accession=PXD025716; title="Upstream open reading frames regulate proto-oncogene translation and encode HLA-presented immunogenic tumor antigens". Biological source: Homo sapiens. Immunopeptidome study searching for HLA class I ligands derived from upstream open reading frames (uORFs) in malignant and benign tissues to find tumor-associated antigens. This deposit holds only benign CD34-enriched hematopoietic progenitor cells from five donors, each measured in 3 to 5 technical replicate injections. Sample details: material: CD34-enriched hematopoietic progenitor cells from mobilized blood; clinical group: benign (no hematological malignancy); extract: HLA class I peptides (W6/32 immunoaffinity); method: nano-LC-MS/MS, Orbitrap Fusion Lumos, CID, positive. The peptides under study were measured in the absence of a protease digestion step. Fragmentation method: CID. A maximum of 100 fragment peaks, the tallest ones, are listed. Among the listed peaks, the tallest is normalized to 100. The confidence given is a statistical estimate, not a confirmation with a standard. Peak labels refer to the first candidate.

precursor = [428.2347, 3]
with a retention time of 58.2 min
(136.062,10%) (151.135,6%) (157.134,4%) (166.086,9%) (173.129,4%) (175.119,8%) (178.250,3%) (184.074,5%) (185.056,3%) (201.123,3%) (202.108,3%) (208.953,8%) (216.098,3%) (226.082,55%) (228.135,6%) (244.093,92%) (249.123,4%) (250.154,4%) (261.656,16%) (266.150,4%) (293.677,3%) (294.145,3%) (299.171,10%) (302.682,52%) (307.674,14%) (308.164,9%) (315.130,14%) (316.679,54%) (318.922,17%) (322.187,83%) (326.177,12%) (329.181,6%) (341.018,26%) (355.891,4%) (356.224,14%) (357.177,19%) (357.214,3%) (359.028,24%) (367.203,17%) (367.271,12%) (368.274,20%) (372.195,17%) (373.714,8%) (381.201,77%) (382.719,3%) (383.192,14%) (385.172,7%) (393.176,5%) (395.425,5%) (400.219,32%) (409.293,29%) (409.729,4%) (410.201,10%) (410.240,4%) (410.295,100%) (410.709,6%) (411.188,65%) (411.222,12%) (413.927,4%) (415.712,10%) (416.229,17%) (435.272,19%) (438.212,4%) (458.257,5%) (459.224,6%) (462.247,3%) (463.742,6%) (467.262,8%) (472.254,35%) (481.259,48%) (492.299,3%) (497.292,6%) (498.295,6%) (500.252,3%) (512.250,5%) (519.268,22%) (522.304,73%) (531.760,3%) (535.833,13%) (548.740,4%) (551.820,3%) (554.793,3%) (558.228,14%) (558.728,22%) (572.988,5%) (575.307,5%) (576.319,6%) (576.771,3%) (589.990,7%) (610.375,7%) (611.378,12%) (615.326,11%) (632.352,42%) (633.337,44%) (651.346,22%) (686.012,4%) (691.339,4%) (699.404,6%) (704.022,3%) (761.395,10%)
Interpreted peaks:
y1	175.119
y2	322.187
y3	435.272
y4	522.304
y4(2+)	261.656
y5	651.346
y5(2+)	326.177
y6(2+)	382.719
b4	462.247
b5	519.268
b6	632.352
b6(2+)	316.679
b7	761.395
b7(2+)	381.201
b9(2+)	481.259
b10(2+)	554.793
y5-H2O	633.337
y6-H2O(2+)	373.714
b6-NH3	615.326
b6-H2O(2+)	307.674
b6-NH3(2+)	308.164
b7-H2O(2+)	372.195
b8-H2O(2+)	415.712
b9-H2O(2+)	472.254
internal-SI-CO	173.129
internal-SI	201.123
internal-FT	249.123
Call: GRFTGLESIFR
ID confidence: secure
Chemical formula: C58H91N17O16
Calculated mass: 1281.6830 Da
Share of listed intensity explained: 41%
Cleavages seen: 7 of 10
Protein: Prostaglandin reductase 3 (PTGR3, Q8N4Q0)
Protein positions: 341-351
Species: Homo sapiens
Observed mass: 1281.682 Da
Residues whose order the peaks leave open: G1-T4